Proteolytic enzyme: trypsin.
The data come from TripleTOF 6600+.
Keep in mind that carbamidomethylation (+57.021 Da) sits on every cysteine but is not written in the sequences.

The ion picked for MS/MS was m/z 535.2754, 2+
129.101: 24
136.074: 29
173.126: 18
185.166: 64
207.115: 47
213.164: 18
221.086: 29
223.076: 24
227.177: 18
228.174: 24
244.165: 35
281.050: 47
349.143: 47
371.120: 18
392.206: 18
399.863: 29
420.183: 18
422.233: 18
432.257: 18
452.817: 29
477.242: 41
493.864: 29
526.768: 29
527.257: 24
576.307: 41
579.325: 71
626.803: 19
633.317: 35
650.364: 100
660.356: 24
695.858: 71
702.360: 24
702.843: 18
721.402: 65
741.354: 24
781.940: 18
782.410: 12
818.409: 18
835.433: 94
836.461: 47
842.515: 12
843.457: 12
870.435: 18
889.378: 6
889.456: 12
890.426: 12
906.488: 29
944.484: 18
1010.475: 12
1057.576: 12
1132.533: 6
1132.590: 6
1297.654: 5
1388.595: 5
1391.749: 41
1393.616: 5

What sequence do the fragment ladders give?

The neutral mass of the precursor (m/z 535.2754, 2+) is 1068.536 Da.

Take water plus a proton (19.018) as the start and read the y series from the C-terminus:
y ion 432.257: +413.239 = an unassigned stretch
y ion 579.325: +147.068 = F
y ion 650.364: +71.039 = A
y ion 721.402: +71.038 = A
y ion 835.433: +114.031 = N
y ion 906.488: +71.055 = A
Last y -> MH+ (whole peptide): 163.06 = Y

These singly charged ions give only part of the sequence: YANAAF<413.239>.

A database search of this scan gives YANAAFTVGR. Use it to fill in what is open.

TVGR accounts for the 413.239 gap (calc. 413.239).
The whole peptide comes to 1068.535 Da, against 1068.536 measured.

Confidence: high, 99%
Marked peaks: 136.074 imm Y, 207.115 a2, 420.183 b4, 432.257 y4, 526.768 precursor-NH3++, 579.325 y5, 650.364 y6, 721.402 y7, 818.409 y8-NH3, 835.433 y8, 889.456 y9-NH3, 906.488 y9